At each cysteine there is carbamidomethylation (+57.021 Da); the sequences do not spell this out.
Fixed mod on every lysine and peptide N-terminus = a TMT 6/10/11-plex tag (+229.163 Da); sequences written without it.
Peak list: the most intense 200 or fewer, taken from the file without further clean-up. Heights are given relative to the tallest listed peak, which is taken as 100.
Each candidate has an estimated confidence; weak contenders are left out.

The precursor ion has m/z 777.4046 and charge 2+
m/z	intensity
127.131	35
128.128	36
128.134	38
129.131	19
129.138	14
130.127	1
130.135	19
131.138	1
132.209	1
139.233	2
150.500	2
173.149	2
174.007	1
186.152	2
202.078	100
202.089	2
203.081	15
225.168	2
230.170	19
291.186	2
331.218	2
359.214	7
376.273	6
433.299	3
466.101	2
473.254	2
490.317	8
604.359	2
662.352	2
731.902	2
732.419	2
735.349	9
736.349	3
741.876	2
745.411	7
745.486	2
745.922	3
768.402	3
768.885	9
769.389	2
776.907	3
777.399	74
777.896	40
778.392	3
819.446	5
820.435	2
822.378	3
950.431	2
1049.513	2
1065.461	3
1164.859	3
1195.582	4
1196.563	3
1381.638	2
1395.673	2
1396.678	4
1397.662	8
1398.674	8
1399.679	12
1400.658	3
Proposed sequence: EFNDSQNGGK [confident, 98%]
Share of listed intensity explained: 64%; Protein match: Catalase-peroxidase (katG, A0A411DK29)
Assigned peaks:
m/z 127.131: reporter
m/z 128.128: reporter
m/z 128.134: reporter
m/z 129.131: reporter
m/z 129.138: reporter
m/z 130.135: reporter
m/z 131.138: reporter
m/z 230.170: whole tag
m/z 331.218: a1
m/z 359.214: b1
m/z 376.273: y1
m/z 433.299: y2
m/z 490.317: y3
m/z 604.359: y4
m/z 732.419: y5
m/z 735.349: b4
m/z 736.349: b4 13C
m/z 768.402: prec-H2O++
m/z 768.885: prec-NH3++
m/z 769.389: prec-NH3++ 13C
m/z 777.399: prec++
m/z 777.896: prec++ 13C
m/z 778.392: prec++ 13C2
m/z 819.446: y6
m/z 822.378: b5
m/z 950.431: b6
m/z 1195.582: y9

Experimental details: Taxon: Chryseobacterium sp. P567. Sample details: strain: WX1; material: cells; time: 24 h; medium: doxycycline degradation medium. enzyme=trypsin. Which instrument and fragmentation? Orbitrap Exploris 480 and HCD.